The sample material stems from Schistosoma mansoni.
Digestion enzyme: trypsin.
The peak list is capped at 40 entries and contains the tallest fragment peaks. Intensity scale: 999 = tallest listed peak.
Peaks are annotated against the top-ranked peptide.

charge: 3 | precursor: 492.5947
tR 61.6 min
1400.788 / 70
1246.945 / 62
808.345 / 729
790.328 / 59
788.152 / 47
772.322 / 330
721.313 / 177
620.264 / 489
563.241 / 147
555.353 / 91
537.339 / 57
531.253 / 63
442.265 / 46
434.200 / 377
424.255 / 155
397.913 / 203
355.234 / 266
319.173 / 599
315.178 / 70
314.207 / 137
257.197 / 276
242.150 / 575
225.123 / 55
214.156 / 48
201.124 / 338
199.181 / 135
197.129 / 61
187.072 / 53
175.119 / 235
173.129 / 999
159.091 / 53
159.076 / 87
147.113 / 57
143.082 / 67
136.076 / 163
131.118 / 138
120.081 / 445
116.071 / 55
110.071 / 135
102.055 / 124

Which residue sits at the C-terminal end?
R, that is, arginine.

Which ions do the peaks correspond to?
y1 +R	175.119
y3 +GS	319.173
y4 +D	434.200
y5 +E	563.241
y6 +G	620.264
y7 +T	721.313
y8 +S	808.345
b2 +SI	201.124
b3 +L	314.207
b4 +Q	442.265
b5 +L	555.353
y8-H2O	790.328
b4-H2O	424.255
b5-H2O	537.339
a2	173.129
internal TG	159.076
internal GE	187.072
internal LQ-CO	214.156
internal LQ	242.150
internal ILQ	355.234
immonium E	102.055

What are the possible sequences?
SILQLISTGEDGSR
Posterior probability: 0.99

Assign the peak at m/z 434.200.
m/z 434.200 represents y4, namely the last 4 residues (DGSR), charge 1+.

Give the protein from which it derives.
alanine transaminase (A0A3Q0KLR5), residues 144 to 157 (shared; other genes: 1).